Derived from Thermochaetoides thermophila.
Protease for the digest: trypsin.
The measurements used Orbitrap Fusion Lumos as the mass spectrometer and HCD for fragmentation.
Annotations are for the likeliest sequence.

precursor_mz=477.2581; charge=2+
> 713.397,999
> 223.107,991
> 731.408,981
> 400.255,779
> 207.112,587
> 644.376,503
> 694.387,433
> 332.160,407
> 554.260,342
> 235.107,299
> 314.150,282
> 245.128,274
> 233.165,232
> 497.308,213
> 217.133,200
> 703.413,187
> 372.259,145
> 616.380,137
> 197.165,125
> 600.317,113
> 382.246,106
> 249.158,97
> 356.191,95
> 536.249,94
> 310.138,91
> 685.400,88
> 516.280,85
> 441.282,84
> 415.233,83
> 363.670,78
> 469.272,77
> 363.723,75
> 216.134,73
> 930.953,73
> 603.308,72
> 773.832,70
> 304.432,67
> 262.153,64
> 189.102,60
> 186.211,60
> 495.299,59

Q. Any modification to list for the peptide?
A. None to report.

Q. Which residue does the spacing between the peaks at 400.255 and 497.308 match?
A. Here the gap is 97.053, a match for proline (P) with its residue mass of 97.053.

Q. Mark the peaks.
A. int. FS-CO = 207.112, b2 = 216.134, int. PF-CO = 217.133, y2 = 223.107, int. FS = 235.107, int. PF = 245.128, b5²⁺ = 249.158, y3 = 310.138, int. PFS-H2O = 314.150, int. PFS = 332.160, a4 = 372.259, b4-H2O = 382.246, b4 = 400.255, b5 = 497.308, y5-H2O = 536.249, y5 = 554.260, a6 = 616.380, b6 = 644.376, a7 = 703.413, b7-H2O = 713.397, b7 = 731.408

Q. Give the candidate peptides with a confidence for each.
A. KSALPFSFG - 98%

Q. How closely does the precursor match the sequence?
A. By calculation the m/z is 477.2582, which means an error of -0.2 ppm.